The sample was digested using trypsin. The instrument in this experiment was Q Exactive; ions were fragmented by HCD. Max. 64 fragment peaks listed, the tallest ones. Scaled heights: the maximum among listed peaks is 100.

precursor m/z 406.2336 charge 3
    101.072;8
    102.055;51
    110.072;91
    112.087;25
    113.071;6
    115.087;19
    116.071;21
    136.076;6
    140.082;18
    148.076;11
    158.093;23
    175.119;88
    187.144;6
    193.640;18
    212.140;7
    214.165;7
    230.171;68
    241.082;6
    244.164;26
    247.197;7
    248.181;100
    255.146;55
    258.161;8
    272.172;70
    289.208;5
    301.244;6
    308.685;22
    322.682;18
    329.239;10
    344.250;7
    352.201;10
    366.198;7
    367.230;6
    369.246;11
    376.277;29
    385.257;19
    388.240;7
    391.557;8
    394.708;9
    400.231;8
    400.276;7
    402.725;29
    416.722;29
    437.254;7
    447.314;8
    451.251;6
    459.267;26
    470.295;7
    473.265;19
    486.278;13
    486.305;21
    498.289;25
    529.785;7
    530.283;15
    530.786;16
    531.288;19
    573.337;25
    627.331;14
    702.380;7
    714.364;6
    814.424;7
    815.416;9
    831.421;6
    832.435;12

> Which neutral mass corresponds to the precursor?
The neutral mass is 1215.679 Da, from (m/z − 1.00728) × 3.

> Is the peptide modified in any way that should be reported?
Yes. Mods: a TMT 6/10/11-plex tag on the N-terminus.

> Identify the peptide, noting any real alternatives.
[+229.1629]-REESTIPR, 0.99

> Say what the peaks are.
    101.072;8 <unknown>
    102.055;51 <imm E>
    110.072;91 <unknown>
    112.087;25 <imm R-17>
    113.071;6 <unknown>
    115.087;19 <unknown>
    116.071;21 <unknown>
    136.076;6 <unknown>
    140.082;18 <unknown>
    148.076;11 <unknown>
    158.093;23 <y1-17>
    175.119;88 <y1>
    187.144;6 <unknown>
    193.640;18 <b1^2>
    212.140;7 <unknown>
    214.165;7 <unknown>
    230.171;68 <tag ion>
    241.082;6 <unknown>
    244.164;26 <unknown>
    247.197;7 <unknown>
    248.181;100 <unknown>
    255.146;55 <y2-17>
    258.161;8 <b2^2>
    272.172;70 <y2>
    289.208;5 <unknown>
    301.244;6 <unknown>
    308.685;22 <unknown>
    322.682;18 <b3^2>
    329.239;10 <unknown>
    344.250;7 <unknown>
    352.201;10 <unknown>
    366.198;7 <b4^2>
    367.230;6 <unknown>
    369.246;11 <unknown>
    376.277;29 <unknown>
    385.257;19 <y3>
    388.240;7 <unknown>
    391.557;8 <unknown>
    394.708;9 <unknown>
    400.231;8 <precursor-18^3>
    400.276;7 <unknown>
    402.725;29 <unknown>
    416.722;29 <b5^2>
    437.254;7 <unknown>
    447.314;8 <unknown>
    451.251;6 <unknown>
    459.267;26 <unknown>
    470.295;7 <unknown>
    473.265;19 <b6^2>
    486.278;13 <unknown>
    486.305;21 <y4>
    498.289;25 <b2-17>
    529.785;7 <unknown>
    530.283;15 <unknown>
    530.786;16 <unknown>
    531.288;19 <unknown>
    573.337;25 <y5>
    627.331;14 <b3-17>
    702.380;7 <y6>
    714.364;6 <b4-17>
    814.424;7 <b5-18>
    815.416;9 <b5-17>
    831.421;6 <y7>
    832.435;12 <b5>

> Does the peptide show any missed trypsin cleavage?
1 missed, following R1.

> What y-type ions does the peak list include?
y1, y2, y3, y4, y5, y6 and y7.

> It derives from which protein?
Holocytochrome c-type synthase (HCCS, I3JTC0), residues 103 to 110.

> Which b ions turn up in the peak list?
b1, b2, b3, b4, b5 and b6.